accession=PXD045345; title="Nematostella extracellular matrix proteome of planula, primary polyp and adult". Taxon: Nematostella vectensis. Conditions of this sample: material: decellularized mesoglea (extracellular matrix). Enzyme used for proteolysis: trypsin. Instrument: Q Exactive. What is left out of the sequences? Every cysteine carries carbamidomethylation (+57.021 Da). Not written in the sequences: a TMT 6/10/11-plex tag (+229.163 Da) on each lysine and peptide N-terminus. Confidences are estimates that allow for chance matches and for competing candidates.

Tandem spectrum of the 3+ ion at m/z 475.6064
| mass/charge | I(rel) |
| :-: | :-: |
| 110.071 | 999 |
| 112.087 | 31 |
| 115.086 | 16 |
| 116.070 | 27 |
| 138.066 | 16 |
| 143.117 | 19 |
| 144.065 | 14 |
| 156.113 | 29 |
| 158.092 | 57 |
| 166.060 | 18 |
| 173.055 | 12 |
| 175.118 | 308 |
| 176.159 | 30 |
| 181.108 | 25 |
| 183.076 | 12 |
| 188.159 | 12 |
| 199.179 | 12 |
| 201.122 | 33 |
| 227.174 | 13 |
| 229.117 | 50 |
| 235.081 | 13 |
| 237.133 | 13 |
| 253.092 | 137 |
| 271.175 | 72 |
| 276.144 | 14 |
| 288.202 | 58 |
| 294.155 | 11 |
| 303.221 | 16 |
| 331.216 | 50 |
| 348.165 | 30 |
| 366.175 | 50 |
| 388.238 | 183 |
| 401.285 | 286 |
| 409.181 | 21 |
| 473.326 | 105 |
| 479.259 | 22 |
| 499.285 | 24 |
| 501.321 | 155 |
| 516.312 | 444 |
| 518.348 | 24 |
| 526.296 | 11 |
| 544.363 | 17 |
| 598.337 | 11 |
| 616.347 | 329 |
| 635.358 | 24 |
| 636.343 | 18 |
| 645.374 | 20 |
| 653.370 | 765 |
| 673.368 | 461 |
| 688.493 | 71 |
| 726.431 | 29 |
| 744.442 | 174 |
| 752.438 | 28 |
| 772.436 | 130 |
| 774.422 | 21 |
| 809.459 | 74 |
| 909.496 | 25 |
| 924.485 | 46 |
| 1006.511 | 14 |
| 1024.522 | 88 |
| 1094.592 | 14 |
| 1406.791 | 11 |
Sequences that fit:
1. TGIDGVHDILR (prob. 99%)
Mods: only the fixed ones
Molecular formula: C59[13C]4H106N17[15N]O19
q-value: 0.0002
Source protein: Calponin-homology (CH) domain-containing protein (NEMVEDRAFT_v1g203296, A7RWQ9)
Precursor neutral mass: 1423.797 Da
Marked peaks:
| m/z | ion |
|---|---|
| 175.12 | y1 |
| 288.20 | y2 |
| 401.29 | y3 |
| 516.31 | y4 |
| 653.37 | y5 |
| 752.44 | y6 |
| 809.46 | y7 |
| 924.49 | y8 |
| 1094.59 | y10 |
| 331.22 | b1 |
| 388.24 | b2 |
| 501.32 | b3 |
| 616.35 | b4 |
| 673.37 | b5 |
| 772.44 | b6 |
| 909.50 | b7 |
| 1024.52 | b8 |
| 158.09 | y1-NH3 |
| 271.18 | y2-NH3 |
| 499.29 | y4-NH3 |
| 635.36 | y5-H2O |
| 636.34 | y5-NH3 |
| 598.34 | b4-H2O |
| 1006.51 | b8-H2O |
| 303.22 | a1 |
| 473.33 | a3 |
| 645.37 | a5 |
| 744.44 | a6 |
| 173.06 | internal DG |
| 199.18 | internal IL-CO |
| 201.12 | internal ID-CO |
| 227.17 | internal IL |
| 229.12 | internal ID |
| 237.13 | internal VH |
| 253.09 | internal HD |
| 294.16 | internal GVH |
| 366.18 | internal HDI |
| 409.18 | internal DGVH |
| 479.26 | internal HDIL |
| 110.07 | immonium H |
| 112.09 | immonium R-NH3 |